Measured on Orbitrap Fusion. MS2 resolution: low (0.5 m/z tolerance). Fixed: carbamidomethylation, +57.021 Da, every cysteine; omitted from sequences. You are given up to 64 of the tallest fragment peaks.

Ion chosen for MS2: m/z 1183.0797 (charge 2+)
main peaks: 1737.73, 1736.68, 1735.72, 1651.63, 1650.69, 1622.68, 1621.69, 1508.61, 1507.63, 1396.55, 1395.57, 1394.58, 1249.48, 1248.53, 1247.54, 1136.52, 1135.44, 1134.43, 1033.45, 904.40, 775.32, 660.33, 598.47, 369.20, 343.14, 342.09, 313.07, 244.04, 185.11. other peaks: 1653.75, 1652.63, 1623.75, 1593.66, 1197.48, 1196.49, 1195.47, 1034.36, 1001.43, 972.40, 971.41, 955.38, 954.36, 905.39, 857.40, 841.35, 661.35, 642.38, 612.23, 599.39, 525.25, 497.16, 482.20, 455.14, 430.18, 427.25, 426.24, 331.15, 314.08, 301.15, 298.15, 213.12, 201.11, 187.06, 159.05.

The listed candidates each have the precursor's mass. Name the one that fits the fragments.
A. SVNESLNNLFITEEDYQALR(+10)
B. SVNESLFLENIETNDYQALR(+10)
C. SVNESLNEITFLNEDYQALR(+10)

Choose A, SVNESLNNLFITEEDYQALR(+10). Counting the matched b and y ions gives 18 for A, 11 for B and 13 for C.

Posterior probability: 99%
Explained peaks:
185.11,y1+
298.15,y2+
369.20,y3+
497.16,y4+
660.33,y5+
775.32,y6+
904.40,y7+
1033.45,y8+
1134.43,y9+
1247.54,y10+
1394.58,y11+
1507.63,y12+
1621.69,y13+
1735.72,y14+
187.06,b2+
301.15,b3+
430.18,b4+
971.41,b9+
642.38,y5-H2O+
612.23,b6-H2O+
841.35,b8-NH3+
954.36,b9-NH3+
159.05,a2+
661.35,y5+ isotope
905.39,y7+ isotope
1034.36,y8+ isotope
1135.44,y9+ isotope
1248.53,y10+ isotope
1395.57,y11+ isotope
1508.61,y12+ isotope
1622.68,y13+ isotope
1736.68,y14+ isotope